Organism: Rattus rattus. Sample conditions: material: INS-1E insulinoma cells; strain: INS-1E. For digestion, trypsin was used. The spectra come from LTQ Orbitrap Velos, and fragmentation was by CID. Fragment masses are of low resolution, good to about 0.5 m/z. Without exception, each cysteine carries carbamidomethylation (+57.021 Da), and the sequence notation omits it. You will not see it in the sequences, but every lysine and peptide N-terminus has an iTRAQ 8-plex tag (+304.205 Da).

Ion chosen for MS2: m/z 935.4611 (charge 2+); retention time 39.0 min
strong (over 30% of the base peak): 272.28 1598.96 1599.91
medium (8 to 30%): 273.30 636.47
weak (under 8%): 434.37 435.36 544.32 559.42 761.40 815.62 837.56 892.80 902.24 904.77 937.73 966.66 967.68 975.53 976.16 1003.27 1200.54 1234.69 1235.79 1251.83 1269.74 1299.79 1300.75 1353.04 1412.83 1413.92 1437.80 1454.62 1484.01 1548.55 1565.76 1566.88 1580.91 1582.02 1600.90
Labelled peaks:
272.28,y2 +PR
904.77,y8
1234.69,y11 +SNE
434.37,b1 +E
636.47,b3 +SD
837.56,b5 +SN
966.66,b6 +E
1200.54,b8 +FS
1299.79,b9 +V
1412.83,b10 +I
1484.01,b11 +A
1598.96,b12 +D
1580.91,b12-H2O
967.68,b6 13C
1300.75,b9 13C
1413.92,b10 13C
1599.91,b12 13C
Top candidate: ESDSNEFSVIADPR
Assignment confidence: 0.99
Modifications: only the fixed ones
Calculated monoisotopic mass: 1868.9059 Da
Mass error: +0.9 ppm
Matched intensity: 77%
Cleavages seen: 9 of 13
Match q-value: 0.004
Protein: Endoplasmin (Hsp90b1, Q66HD0)
Order not shown by the fragments: S2-D3, S4-N5, F7-S8, P13-R14